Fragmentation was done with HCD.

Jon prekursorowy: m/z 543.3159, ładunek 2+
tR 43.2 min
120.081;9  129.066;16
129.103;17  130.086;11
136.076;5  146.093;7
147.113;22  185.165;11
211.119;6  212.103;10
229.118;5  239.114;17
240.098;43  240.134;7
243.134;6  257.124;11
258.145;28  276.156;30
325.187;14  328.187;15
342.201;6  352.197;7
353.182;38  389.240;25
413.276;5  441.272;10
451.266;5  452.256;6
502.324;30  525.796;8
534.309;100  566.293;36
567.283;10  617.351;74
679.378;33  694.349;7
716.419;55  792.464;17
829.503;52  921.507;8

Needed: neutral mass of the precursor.
A neutral mass of 1084.617 Da follows from (m/z − 1.00728) × 2.

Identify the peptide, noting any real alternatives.
QQLVDIIEK
Match confidence: near certain

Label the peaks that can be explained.
y1-H2O (129.10) | y1-NH3 (130.09) | y1 (147.11) | DI internal (229.12) | b2-H2O (239.11) | b2-NH3 (240.10) | IE internal (243.13) | b2 (257.12) | y2-H2O (258.15) | y2 (276.16) | LVD internal (328.19) | DII internal (342.20) | b3-H2O (352.20) | b3-NH3 (353.18) | y3 (389.24) | LVDI internal (441.27) | b4-H2O (451.27) | y4 (502.32) | prec-H2O(2+) (534.31) | b5-H2O (566.29) | b5-NH3 (567.28) | y5 (617.35) | b6-H2O (679.38) | y6 (716.42) | b7-H2O (792.46) | y7 (829.50) | b8-H2O (921.51)

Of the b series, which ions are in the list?
b2.

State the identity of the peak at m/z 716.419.
The ion at m/z 716.419 is y6, corresponding to the last 6 residues (VDIIEK), charge 1+.